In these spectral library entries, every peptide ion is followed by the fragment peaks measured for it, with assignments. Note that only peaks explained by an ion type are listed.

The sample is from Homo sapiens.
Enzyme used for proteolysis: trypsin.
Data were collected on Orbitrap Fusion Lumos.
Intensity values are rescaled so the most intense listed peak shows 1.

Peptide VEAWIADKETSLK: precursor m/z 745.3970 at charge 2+
```text
* 891.478  1.00 "y8"
* 1004.563  0.69 "y9"
* 229.118  0.60 "b2"
* 300.156  0.49 "b3"
* 201.123  0.36 "a2"
* 1261.679  0.34 "y11"
* 486.239  0.29 "b4"
* 159.091  0.28 "immonium W"
* 631.346  0.26 "y11++"
* 458.239  0.26 "a4"
* 820.443  0.24 "y7"
* 258.123  0.22 "AW internal"
* 1190.645  0.22 "y10"
* 705.413  0.18 "y6"
* 595.827  0.17 "y10++"
* 147.112  0.17 "y1"
* 129.102  0.13 "y1-H2O"
* 448.275  0.11 "y4"
* 577.322  0.09 "y5"
* 695.864  0.09 "y12++"
* 387.164  0.08 "EAW internal"
* 130.085  0.07 "y1-NH3"
* 686.857  0.07 "y12-H2O++"
* 502.785  0.06 "y9++"
* 260.199  0.06 "y2"
* 736.392  0.05 "precursor-H2O++"
* 371.209  0.05 "AWI internal"
* 873.460  0.05 "y8-H2O"
```
Estimated confidence: 0.99

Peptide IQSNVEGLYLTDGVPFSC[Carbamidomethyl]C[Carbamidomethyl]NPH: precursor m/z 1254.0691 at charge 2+
```text
* 1019.388  1.00 "y8 isotope"
* 1018.386  0.98 "y8"
* 1391.550  0.21 "y12 isotope"
* 242.150  0.16 "b2"
* 1504.645  0.14 "y13 isotope"
* 1390.541  0.13 "y12"
* 253.130  0.13 "y2"
* 1289.508  0.11 "y11"
* 1174.478  0.11 "y10"
* 687.237  0.11 "y5"
* 1666.710  0.11 "y14"
* 1503.636  0.10 "y13"
* 774.272  0.10 "y6"
* 542.292  0.09 "b5"
* 728.358  0.08 "b7"
* 202.082  0.08 "SN internal"
* 527.200  0.08 "y4"
* 429.210  0.08 "QSNV internal"
* 1001.379  0.08 "y8-NH3"
* 301.152  0.07 "SNV internal"
* 824.412  0.06 "b8-NH3"
* 1948.816  0.06 "y17-NH3"
* 711.331  0.06 "b7-NH3"
* 652.222  0.05 "PFSC[Carbamidomethyl]C[Carbamidomethyl] internal"
* 443.221  0.04 "b4"
* 156.077  0.04 "y1"
```
Estimated confidence: 0.99

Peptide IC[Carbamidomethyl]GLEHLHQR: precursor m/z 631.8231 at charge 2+
```text
* 175.118  1.00 "y1"
* 989.525  0.91 "y8"
* 575.281  0.74 "y9++"
* 690.380  0.53 "y5"
* 819.413  0.47 "y6"
* 440.234  0.42 "y3"
* 331.143  0.41 "b3"
* 274.123  0.36 "b2"
* 286.148  0.30 "y2-NH3"
* 553.322  0.24 "y4"
* 303.178  0.21 "y2"
* 133.042  0.17 "immonium C(cam)"
```
Estimated confidence: 0.99

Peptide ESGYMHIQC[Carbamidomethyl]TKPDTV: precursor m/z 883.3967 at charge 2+
```text
* 431.213  1.00 "y4"
* 705.267  0.83 "b6"
* 314.134  0.53 "PDT internal"
* 818.351  0.53 "b7"
* 213.087  0.52 "PD internal"
* 413.202  0.47 "y4-H2O"
* 1335.579  0.44 "b11"
* 687.253  0.39 "b6-H2O"
* 677.270  0.35 "a6"
* 219.133  0.31 "y2"
* 928.392  0.29 "b8-H2O"
* 946.409  0.28 "b8"
* 948.453  0.26 "y8"
* 1198.592  0.26 "y10"
* 800.335  0.25 "b7-H2O"
* 790.358  0.24 "a7"
* 874.387  0.23 "precursor-H2O++"
* 409.172  0.22 "a4"
* 559.311  0.21 "y5"
* 1318.576  0.21 "b11-NH3"
* 185.091  0.21 "PD-CO internal"
* 1106.446  0.19 "b9"
* 931.421  0.19 "y8-NH3"
* 419.159  0.19 "b4-H2O"
* 1189.467  0.17 "b10-H2O"
* 1317.556  0.17 "b11-H2O"
* 217.082  0.16 "b2"
* 1207.483  0.16 "b10"
* 1061.531  0.15 "y9"
* 251.149  0.14 "HI internal"
* 230.151  0.14 "TK internal"
* 1078.442  0.14 "a9"
* 390.181  0.13 "C[Carbamidomethyl]TK internal"
* 599.796  0.13 "y10++"
* 437.168  0.12 "b4"
* 269.107  0.12 "MH internal"
* 774.342  0.12 "b13++"
* 930.433  0.10 "y8-H2O"
* 274.103  0.09 "b3"
* 289.097  0.09 "QC[Carbamidomethyl] internal"
```
Estimated confidence: 0.99

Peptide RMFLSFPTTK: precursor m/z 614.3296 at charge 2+
```text
* 782.401  1.00 "b6"
* 248.160  0.41 "y2"
* 120.080  0.39 "immonium F"
* 446.262  0.35 "y4"
* 147.112  0.32 "y1"
* 605.326  0.32 "precursor-H2O++"
* 754.407  0.31 "a6"
* 980.499  0.28 "b8"
* 129.102  0.24 "y1-H2O"
* 635.333  0.23 "b5"
* 952.503  0.21 "a8"
* 962.488  0.16 "b8-H2O"
* 1081.544  0.16 "b9"
* 1053.553  0.15 "y9-H2O"
* 230.149  0.13 "y2-H2O"
* 130.086  0.13 "y1-NH3"
* 181.096  0.12 "PT-H2O internal"
* 617.321  0.11 "b5-H2O"
* 300.155  0.10 "PTT internal"
* 282.144  0.09 "PTT-H2O internal"
* 428.250  0.08 "y4-H2O"
* 532.273  0.08 "b9-H2O++"
* 171.112  0.07 "PT-CO internal"
* 548.308  0.07 "b4"
* 765.379  0.07 "b6-NH3"
* 349.211  0.06 "y3"
* 199.107  0.06 "PT internal"
* 235.106  0.06 "SF internal"
* 1063.532  0.05 "b9-H2O"
* 618.313  0.04 "b5-NH3"
```
Estimated confidence: 0.99